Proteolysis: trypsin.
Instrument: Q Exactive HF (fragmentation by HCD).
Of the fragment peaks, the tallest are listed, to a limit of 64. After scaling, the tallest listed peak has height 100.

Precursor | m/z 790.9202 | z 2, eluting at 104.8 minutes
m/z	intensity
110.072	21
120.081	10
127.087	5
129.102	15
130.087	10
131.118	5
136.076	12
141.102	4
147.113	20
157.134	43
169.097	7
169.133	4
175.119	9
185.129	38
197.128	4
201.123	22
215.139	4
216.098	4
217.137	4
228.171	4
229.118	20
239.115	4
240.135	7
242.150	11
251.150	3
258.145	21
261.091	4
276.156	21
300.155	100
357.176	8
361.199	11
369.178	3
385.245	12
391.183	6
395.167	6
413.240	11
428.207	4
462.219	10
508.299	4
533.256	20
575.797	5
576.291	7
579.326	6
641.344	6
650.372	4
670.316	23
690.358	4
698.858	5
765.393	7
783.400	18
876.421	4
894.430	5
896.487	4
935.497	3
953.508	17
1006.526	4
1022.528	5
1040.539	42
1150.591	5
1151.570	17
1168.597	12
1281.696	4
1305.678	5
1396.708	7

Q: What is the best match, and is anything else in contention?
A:
1) ALDLQSGILHAADEK [0.99]

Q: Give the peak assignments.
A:
147.113 y1
276.156 y2
391.183 y3
462.219 y4
533.256 y5
670.316 y6
783.400 y7
896.487 y8
953.508 y9
1040.539 y10
1168.597 y11
641.344 y12++
1396.708 y13
698.858 y13++
185.129 b2
300.155 b3
413.240 b4
1305.678 b13
129.102 y1-H2O
130.087 y1-NH3
258.145 y2-H2O
765.393 y7-H2O
935.497 y9-H2O
1022.528 y10-H2O
1150.591 y11-H2O
1151.570 y11-NH3
575.797 y11-H2O++
576.291 y11-NH3++
157.134 a2
385.245 a4
201.123 internal LD-CO
216.098 internal QS
229.118 internal LD
242.150 internal LQ
251.150 internal LH
357.176 internal DLQ
395.167 internal HAAD
110.072 H immonium

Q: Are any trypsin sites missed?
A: No site was missed.

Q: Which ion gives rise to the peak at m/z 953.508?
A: What appears at m/z 953.508 is y9, namely the last 9 residues (GILHAADEK), charge 1+.

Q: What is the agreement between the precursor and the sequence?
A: The calculated m/z comes out at 790.9176, for an error of +3.3 ppm.

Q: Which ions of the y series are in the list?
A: y1, y2, y3, y4, y5, y6, y7, y8, y9, y10, y11, y12 and y13.